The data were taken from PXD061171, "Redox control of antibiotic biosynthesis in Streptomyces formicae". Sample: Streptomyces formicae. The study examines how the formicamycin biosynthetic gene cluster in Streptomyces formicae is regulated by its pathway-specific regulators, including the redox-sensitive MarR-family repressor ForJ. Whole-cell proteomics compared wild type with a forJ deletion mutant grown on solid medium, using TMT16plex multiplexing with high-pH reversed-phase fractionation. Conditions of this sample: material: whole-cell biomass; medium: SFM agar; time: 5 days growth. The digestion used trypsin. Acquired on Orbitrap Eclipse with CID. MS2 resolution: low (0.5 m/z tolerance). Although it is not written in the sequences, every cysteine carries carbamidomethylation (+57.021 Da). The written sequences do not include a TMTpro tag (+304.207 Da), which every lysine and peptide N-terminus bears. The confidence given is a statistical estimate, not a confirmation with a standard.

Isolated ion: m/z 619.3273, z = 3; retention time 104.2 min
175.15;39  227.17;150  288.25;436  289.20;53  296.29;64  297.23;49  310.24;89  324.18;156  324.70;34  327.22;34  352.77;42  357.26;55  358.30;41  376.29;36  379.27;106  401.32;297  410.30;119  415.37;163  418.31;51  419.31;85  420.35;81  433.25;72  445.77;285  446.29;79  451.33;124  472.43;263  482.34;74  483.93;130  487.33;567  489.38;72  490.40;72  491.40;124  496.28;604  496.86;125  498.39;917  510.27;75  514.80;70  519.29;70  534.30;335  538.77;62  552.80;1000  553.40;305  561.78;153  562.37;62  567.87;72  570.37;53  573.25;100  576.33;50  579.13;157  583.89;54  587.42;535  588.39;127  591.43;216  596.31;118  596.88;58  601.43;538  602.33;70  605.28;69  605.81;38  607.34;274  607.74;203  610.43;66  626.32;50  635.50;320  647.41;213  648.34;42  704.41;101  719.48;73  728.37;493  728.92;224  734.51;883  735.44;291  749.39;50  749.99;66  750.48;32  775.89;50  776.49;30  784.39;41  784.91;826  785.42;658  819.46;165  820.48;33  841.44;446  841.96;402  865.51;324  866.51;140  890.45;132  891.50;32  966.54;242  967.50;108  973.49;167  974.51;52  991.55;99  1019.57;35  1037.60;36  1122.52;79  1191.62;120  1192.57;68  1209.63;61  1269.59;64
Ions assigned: y1 at 175.15 | y2 at 288.25 | y3 at 401.32 | y4 at 587.42 | y5 at 734.51 | y6 at 865.51 | y6²⁺ at 433.25 | y7 at 966.54 | y7²⁺ at 483.93 | y8 at 1037.60 | y8²⁺ at 519.29 | y10 at 1209.63 | y10²⁺ at 605.28 | b1 at 419.31 | b2 at 534.30 | b3 at 647.41 | b3²⁺ at 324.18 | b4 at 704.41 | b5 at 819.46 | b5²⁺ at 410.30 | b6 at 890.45 | b6²⁺ at 445.77 | b7 at 991.55 | b7²⁺ at 496.28 | b8 at 1122.52 | b8²⁺ at 561.78 | b9 at 1269.59 | b9²⁺ at 635.50 | b10²⁺ at 728.37 | b11²⁺ at 784.91 | b12²⁺ at 841.44 | y4-NH3 at 570.37 | y8-H2O at 1019.57 | y9-H2O²⁺ at 567.87 | y10-H2O at 1191.62 | y10-H2O²⁺ at 596.31 | b7-H2O at 973.49 | b7-H2O²⁺ at 487.33 | b8-H2O²⁺ at 552.80 | b9-H2O²⁺ at 626.32 | b11-H2O²⁺ at 775.89 | y4 13C at 588.39 | b3 13C at 648.34 | y5 13C at 735.44 | b5 13C at 820.48 | y6 13C at 866.51 | b6 13C at 891.50 | y7 13C at 967.50
Ranked matches:
#1 NDIGDATMFWLLR 0.99
Precursor error: -1.2 ppm; Share of listed intensity explained: 61%; Backbone bonds with an ion: 12 of 12; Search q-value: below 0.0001; Protein match: phosphoserine phosphatase (KY5_1405c, A0A291Q4J3); Protein positions: 89-101; Species: Streptomyces formicae; Measured neutral mass: 1854.960 Da; Order taken from the database: none